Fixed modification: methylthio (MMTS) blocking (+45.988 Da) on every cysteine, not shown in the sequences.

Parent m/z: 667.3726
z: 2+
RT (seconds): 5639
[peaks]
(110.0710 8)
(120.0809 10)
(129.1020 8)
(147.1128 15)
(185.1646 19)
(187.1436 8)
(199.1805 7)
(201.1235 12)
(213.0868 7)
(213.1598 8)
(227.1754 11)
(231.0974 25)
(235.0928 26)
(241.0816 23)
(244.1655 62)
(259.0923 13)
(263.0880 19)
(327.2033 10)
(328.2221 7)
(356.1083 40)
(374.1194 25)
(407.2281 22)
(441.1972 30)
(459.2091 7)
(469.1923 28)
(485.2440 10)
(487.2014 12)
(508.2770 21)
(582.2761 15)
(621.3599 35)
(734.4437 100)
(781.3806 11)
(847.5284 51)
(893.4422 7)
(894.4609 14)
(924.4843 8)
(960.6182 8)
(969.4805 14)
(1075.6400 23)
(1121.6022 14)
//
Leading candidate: EEDLILLTYPK
How sure: 0.65
Runners-up: EEDLIILTYPK (0.25)
Leucine and isoleucine cannot be told apart here.
Interpreted peaks, assuming the first: y1+ at 147.11, y2+ at 244.17, y3+ at 407.23, y4+ at 508.28, y5+ at 621.36, y6+ at 734.44, y7+ at 847.53, y8+ at 960.62, y9+ at 1075.64, b2+ at 259.09, b3+ at 374.12, b4+ at 487.20, y1-H2O+ at 129.10, b2-H2O+ at 241.08, b3-H2O+ at 356.11, b4-H2O+ at 469.19, b5-H2O+ at 582.28, a2+ at 231.10, a4+ at 459.21, int. LI-CO at 199.18, int. LI at 227.18, int. LLT at 328.22

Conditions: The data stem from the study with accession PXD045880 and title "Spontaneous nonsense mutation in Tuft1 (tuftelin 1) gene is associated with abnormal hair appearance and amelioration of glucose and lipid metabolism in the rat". Sample species: Rattus norvegicus. Protein digestion was performed with trypsin. Instrument used: Orbitrap Exploris 480. Fragmentation used: HCD.